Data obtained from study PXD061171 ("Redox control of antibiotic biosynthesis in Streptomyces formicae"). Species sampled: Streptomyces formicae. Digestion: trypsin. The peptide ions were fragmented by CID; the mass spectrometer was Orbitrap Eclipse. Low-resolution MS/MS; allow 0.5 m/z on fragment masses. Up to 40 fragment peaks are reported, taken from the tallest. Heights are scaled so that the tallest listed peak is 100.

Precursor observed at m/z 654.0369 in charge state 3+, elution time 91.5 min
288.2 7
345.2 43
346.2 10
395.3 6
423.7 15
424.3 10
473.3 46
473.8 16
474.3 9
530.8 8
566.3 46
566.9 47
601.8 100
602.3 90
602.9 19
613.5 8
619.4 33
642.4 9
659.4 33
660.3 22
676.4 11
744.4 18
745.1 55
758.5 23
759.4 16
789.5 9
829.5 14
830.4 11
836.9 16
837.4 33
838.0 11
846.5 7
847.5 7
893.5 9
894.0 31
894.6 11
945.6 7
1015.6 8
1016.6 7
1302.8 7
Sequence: (tmtpro)-GAGSVLGVDAAVWQGLR (confident)
Modified residues: a TMTpro tag on the N-terminus
Molecular formula: C81[13C]7H143N23[15N]2O25
Intensity explained: 51%
Backbone bonds with an ion: 12 of 16
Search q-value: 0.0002
Protein match: Chaperone protein HscA (KY5_6293c, A0A291QHW6)
Protein's organism: Streptomyces formicae
Measured neutral mass: 1959.089 Da
Order taken from the database: G1-V5
Peak identities: 288.2 (y2), 345.2 (y3), 395.3 (b6 2+), 423.7 (b7 2+), 473.3 (y4), 530.8 (b9 2+), 566.3 (b10 2+), 601.8 (b11 2+), 642.4 (b12-H2O 2+ or y5-NH3), 659.4 (y5), 676.4 (b5), 744.4 (b13 2+), 758.5 (y6), 789.5 (b6), 829.5 (y7), 837.4 (b15 2+), 846.5 (b7), 893.5 (b16 2+), 945.6 (b8), 1015.6 (y9)